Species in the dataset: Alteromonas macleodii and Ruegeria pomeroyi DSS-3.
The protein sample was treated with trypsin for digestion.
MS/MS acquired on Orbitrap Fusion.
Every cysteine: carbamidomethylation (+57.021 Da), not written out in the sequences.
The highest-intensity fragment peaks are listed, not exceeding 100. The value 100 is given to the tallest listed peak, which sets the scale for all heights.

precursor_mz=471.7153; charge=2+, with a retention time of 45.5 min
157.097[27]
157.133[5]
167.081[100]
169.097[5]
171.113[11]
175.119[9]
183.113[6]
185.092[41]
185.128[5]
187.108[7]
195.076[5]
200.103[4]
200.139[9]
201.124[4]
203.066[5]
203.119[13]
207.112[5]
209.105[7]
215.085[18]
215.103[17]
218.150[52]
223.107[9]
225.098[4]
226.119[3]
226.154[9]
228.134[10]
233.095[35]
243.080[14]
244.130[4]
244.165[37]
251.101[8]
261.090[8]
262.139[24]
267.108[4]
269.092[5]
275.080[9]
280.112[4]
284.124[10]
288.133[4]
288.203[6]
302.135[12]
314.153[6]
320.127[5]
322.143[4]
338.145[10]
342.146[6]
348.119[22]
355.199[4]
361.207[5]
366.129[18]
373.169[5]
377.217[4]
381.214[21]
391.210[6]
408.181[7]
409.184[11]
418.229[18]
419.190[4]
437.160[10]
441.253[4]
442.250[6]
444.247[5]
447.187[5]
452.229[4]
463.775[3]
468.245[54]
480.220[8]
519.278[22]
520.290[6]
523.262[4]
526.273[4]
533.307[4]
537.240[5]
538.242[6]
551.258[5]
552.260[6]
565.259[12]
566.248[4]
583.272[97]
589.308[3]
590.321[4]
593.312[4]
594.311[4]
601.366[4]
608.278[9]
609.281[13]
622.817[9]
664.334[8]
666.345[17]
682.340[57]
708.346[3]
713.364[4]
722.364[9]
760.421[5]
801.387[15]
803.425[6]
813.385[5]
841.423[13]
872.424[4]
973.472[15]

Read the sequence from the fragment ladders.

Taking the precursor at m/z 471.7153 with its charge of 2+, we get a neutral mass of 941.416 Da.

Stepping through the y ions from the C-terminus, beginning from water plus a proton (19.018):
y2 218.150: +199.132 = maybe A + K; order not shown
y3 381.214: +163.064 = Y
y4 468.245: +87.031 = S
y5 583.272: +115.027 = D
y6 682.340: +99.068 = V
y7 813.385: +131.045 = M
Difference between MH+ and the last y ion: 129.04 = E

Reading, N- to C-terminus: EMVDSY<199.132> (unresolved stretches are given as masses).

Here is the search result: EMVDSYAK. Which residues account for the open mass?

199.132 Da is AK, whose residues add up to 199.132.
Whole peptide: calculated 941.416 Da, measured 941.416.

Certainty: 0.99
Peaks accounted for: {"200.14": "y2-H2O", "201.12": "y2-NH3", "218.15": "y2", "233.10": "a2", "243.08": "b2-H2O", "261.09": "b2", "284.12": "int. VDS-H2O", "302.14": "int. VDS", "342.15": "b3-H2O", "348.12": "int. DSY-H2O", "366.13": "int. DSY", "381.21": "y3", "468.25": "y4", "565.26": "y5-H2O", "566.25": "y5-NH3", "583.27": "y5", "664.33": "y6-H2O", "682.34": "y6", "813.39": "y7"}